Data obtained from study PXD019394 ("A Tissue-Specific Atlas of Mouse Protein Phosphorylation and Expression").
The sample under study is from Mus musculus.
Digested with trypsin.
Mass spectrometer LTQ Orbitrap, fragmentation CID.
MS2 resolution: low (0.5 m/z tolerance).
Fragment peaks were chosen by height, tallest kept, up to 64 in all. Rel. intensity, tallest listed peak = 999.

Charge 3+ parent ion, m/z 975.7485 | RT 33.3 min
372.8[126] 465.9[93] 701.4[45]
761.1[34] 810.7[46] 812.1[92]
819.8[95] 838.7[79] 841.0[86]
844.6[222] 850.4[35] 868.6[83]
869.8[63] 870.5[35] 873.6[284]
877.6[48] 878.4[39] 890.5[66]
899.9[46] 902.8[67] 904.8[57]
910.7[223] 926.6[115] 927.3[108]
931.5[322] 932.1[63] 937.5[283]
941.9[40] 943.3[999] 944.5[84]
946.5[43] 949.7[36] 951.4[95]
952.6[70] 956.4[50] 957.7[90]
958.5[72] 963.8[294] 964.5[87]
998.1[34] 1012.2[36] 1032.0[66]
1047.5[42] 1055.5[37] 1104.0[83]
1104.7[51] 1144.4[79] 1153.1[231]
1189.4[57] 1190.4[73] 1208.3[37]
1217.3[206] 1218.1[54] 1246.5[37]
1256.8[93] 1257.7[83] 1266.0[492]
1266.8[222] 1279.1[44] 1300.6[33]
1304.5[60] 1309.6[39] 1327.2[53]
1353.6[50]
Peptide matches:
1) GYSSPEPDIQDS[+79.9663]S[+79.9663]GSEAQSVKPSTRR (prob. 25%)
2) GYSSPEPDIQDS[+79.9663]SGSEAQS[+79.9663]VKPSTRR (prob. 15%)
3) GYSSPEPDIQDS[+79.9663]SGS[+79.9663]EAQSVKPSTRR (prob. 15%)
4) GYSSPEPDIQDSSGS[+79.9663]EAQS[+79.9663]VKPSTRR (prob. 10%)
The peaks do not settle the modification site.
Measured neutral mass: 2924.224 Da
Peak assignments, assuming the first:
- 372.8: y6^2
- 465.9: y8^2
- 819.8: y15-H3PO4^2
- 844.6: y22^3
- 868.6: y15^2
- 873.6: y23^3
- 877.6: y16-H3PO4^2
- 926.6: y16^2
- 943.3: precursor-H3PO4^3
- 946.5: b9
- 949.7: b18-H3PO4^2
- 1055.5: y19-H3PO4^2
- 1153.1: y20^2
- 1189.4: b11
- 1217.3: y22-H3PO4^2 or y21^2
- 1266.0: y22^2
- 1309.6: y23^2
- 1327.2: b25-H3PO4^2